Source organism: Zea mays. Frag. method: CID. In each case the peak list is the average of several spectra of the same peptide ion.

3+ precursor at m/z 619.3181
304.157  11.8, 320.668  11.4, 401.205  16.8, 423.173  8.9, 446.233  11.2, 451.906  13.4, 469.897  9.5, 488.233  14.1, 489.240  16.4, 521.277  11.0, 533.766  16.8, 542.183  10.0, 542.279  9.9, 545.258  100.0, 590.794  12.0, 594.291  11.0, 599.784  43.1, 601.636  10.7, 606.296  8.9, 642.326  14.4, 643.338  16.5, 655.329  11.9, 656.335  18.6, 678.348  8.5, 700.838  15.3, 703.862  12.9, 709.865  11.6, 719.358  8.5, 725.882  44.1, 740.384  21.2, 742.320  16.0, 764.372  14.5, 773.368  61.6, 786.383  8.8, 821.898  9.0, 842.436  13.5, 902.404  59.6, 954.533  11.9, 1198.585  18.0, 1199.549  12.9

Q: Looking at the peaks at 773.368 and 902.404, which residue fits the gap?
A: Here the gap is 129.036, a match for glutamate (E) with its residue mass of 129.043.

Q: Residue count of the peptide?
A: Peptide length = 17 residues.

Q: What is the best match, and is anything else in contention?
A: LTNKPN[+0.9840]ATIEDIGSPER, fairly high, 85% or LTN[+0.9840]KPNATIEDIGSPER, very low, 15%

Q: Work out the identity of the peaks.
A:
* 304.157 = y2
* 320.668 = y6-H2O^2
* 401.205 = y3
* 488.233 = y4
* 533.766 = b10-NH3^2
* 542.279 = b10^2
* 545.258 = y5
* 590.794 = b11-H2O^2
* 594.291 = y11^2
* 599.784 = b11^2
* 656.335 = b12^2
* 719.358 = b14-H2O^2
* 740.384 = b7
* 764.372 = y14^2
* 773.368 = y7
* 902.404 = y8
* 1198.585 = b11